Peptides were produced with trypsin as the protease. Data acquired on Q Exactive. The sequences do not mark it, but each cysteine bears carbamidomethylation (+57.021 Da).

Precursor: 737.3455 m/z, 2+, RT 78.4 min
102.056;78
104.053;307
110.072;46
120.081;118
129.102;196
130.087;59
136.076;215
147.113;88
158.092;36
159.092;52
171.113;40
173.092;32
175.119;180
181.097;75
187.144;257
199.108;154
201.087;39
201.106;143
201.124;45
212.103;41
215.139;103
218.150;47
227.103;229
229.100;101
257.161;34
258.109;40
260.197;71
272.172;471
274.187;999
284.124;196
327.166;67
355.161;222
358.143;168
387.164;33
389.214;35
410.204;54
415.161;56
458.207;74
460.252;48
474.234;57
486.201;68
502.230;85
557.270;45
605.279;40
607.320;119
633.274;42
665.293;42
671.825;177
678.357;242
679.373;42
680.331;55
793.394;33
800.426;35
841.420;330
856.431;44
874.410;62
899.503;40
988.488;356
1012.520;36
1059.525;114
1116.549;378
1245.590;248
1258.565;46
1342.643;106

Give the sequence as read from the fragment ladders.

Since the precursor at m/z 737.3455 has charge 2+, its neutral mass is 1472.676 Da.

y ions, from the C-terminus, starting at water plus a proton (19.018):
y1 175.119: +156.101 = R
y2 274.187: +99.068 = V
y3 389.214: +115.027 = D
y4 460.252: +71.038 = A
y5 607.320: +147.068 = F
y6 678.357: +71.037 = A
y7 841.420: +163.063 = Y
y8 988.488: +147.068 = F
y9 1059.525: +71.037 = A
y10 1116.549: +57.024 = G
y11 1245.590: +129.041 = E
y12 1342.643: +97.053 = P
Last y ion to MH+: 131.04 = M

b series read N-terminus first; origin at a proton (1.007):
b2 229.100: +228.093 = possibly D + L/I, or E + V, or M + P, or N + N (order not shown)
b3 358.143: +129.043 = E
b4 415.161: +57.018 = G
b5 486.201: +71.040 = A
b6 633.274: +147.073 = F

The match is MPEGAFYAFADVR (calculated mass 1472.676 Da).

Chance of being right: 99%
Marked peaks: 175.12 -> y1, 274.19 -> y2, 389.21 -> y3, 460.25 -> y4, 607.32 -> y5, 678.36 -> y6, 841.42 -> y7, 988.49 -> y8, 1059.53 -> y9, 1116.55 -> y10, 1245.59 -> y11, 1342.64 -> y12, 671.83 -> y12++, 229.10 -> b2, 358.14 -> b3, 415.16 -> b4, 486.20 -> b5, 633.27 -> b6, 158.09 -> y1-NH3, 257.16 -> y2-NH3, 201.11 -> a2, 458.21 -> a5, 605.28 -> a6, 199.11 -> internal PE-CO, 227.10 -> internal PE, 258.11 -> internal EGA, 284.12 -> internal PEG, 355.16 -> internal PEGA, 502.23 -> internal PEGAF, 665.29 -> internal PEGAFY, 102.06 -> immonium E, 104.05 -> immonium M, 120.08 -> immonium F, 136.08 -> immonium Y